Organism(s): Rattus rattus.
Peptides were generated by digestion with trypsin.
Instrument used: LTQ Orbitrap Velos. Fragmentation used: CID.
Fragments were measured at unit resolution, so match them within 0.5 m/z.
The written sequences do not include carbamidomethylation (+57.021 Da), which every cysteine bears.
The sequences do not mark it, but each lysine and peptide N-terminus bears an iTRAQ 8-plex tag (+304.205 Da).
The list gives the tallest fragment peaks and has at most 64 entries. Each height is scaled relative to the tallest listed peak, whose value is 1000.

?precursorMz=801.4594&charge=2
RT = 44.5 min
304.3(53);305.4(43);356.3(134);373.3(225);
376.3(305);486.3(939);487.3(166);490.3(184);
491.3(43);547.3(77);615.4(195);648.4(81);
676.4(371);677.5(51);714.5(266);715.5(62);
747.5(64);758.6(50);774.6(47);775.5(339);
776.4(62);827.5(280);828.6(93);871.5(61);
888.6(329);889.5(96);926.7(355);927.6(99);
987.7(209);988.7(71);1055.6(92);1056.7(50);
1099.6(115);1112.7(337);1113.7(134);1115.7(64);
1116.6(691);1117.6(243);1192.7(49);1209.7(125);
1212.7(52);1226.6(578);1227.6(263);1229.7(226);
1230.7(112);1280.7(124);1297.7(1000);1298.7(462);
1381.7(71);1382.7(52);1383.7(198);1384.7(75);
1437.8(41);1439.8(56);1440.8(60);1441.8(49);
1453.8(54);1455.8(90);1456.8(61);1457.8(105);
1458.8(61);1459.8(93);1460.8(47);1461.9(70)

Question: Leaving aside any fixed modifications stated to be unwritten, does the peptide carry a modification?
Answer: No.

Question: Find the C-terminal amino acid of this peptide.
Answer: R (arginine).

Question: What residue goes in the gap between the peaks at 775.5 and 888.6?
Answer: It works out to 113.1, which fits leucine or isoleucine (L/I) (residue mass 113.1).

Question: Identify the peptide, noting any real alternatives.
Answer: ANGEVIVEIPTR (prob. 0.99)

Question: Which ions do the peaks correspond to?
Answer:
mz,ion
356.3,y3-NH3
373.3,y3
376.3,b1
486.3,y4
487.3,y4 M+1
490.3,b2
491.3,b2 M+1
547.3,b3
615.4,y5
648.4,a4
676.4,b4
677.5,b4 M+1
714.5,y6
715.5,y6 M+1
747.5,a5
758.6,b5-NH3
775.5,b5
776.4,b5 M+1
827.5,y7
828.6,y7 M+1
871.5,b6-NH3
888.6,b6
889.5,b6 M+1
926.7,y8
927.6,y8 M+1
987.7,b7
988.7,b7 M+1
1055.6,y9
1056.7,y9 M+1
1099.6,b8-NH3
1112.7,y10
1113.7,y10 M+1
1116.6,b8
1117.6,b8 M+1
1209.7,y11-NH3
1212.7,b9-NH3
1226.6,y11
1227.6,y11 M+1
1229.7,b9
1230.7,b9 M+1